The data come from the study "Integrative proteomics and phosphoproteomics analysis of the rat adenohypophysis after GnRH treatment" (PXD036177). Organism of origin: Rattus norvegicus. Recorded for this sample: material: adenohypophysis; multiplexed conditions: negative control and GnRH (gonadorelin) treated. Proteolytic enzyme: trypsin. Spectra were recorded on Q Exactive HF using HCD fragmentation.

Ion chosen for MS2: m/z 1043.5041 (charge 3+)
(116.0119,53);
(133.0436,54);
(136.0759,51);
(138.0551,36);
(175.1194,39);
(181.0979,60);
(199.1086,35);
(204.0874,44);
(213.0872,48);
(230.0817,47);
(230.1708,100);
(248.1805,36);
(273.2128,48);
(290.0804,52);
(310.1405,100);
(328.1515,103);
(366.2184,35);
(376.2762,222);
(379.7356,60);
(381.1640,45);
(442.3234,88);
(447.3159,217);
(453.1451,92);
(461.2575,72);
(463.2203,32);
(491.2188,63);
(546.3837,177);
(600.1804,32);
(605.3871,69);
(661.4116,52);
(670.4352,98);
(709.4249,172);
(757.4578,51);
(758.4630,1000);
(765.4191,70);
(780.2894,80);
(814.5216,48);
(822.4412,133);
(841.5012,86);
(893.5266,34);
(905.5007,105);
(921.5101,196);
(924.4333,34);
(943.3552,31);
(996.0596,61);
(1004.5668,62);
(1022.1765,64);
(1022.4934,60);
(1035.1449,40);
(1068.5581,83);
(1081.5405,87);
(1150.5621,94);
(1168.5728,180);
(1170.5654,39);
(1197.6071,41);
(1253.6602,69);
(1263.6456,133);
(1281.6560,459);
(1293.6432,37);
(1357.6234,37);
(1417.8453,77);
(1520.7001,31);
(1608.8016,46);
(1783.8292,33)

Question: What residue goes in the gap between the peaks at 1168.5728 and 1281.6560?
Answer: Subtraction gives 113.0832, which matches the residue mass of leucine or isoleucine (L/I) (113.0841).

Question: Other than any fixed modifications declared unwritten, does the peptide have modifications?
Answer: Yes, this peptide carries a TMT 6/10/11-plex tag on the N-terminus, carbamidomethylation on C4, carbamidomethylation on C7, carbamidomethylation on C14, oxidation on M17 and a TMT 6/10/11-plex tag on K22.

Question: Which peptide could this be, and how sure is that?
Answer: (+229.16)-VLYC(+57.02)GVC(+57.02)SLPTEYC(+57.02)EYM(+15.99)PDVAK(+229.16)
Confidence: very strong, 99%

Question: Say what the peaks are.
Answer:
133.0436	Imm-C(cam)
136.0759	Imm-Y
181.0979	internal PT-H2O
199.1086	internal PT
213.0872	internal PD
230.1708	cleaved tag
290.0804	internal C(+57.02)E
310.1405	internal PTE-H2O
328.1515	internal PTE
376.2762	y1
379.7356	y5^2
442.3234	b2
447.3159	y2
453.1451	internal EYC(+57.02)
491.2188	internal PTEY
546.3837	y3
600.1804	internal C(+57.02)EYM(+15.99)
605.3871	b3
661.4116	y4
758.4630	y5
765.4191	b4
780.2894	internal PTEYC(+57.02)E
822.4412	b5
841.5012	y6-CH4SO
905.5007	y6
921.5101	b6
924.4333	y13^2
1004.5668	y7-CH4SO
1022.1765	precursor-CH4SO^3
1068.5581	y7
1081.5405	b7
1150.5621	b8-H2O
1168.5728	b8
1197.6071	y8
1253.6602	a9
1263.6456	b9-H2O
1281.6560	b9
1293.6432	y9-CH4SO
1520.7001	y10
1608.8016	b12

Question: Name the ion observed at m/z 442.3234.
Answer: What appears at m/z 442.3234 is b2, namely the first 2 residues (VL), charge 1+.

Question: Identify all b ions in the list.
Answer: b2, b3, b4, b5, b6, b7, b8, b9 and b12.

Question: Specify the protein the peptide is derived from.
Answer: Density-regulated protein (Denr, B0BNB2), residues 27 to 48.

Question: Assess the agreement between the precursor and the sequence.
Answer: Calc. m/z 1043.5000, error +4.0 ppm.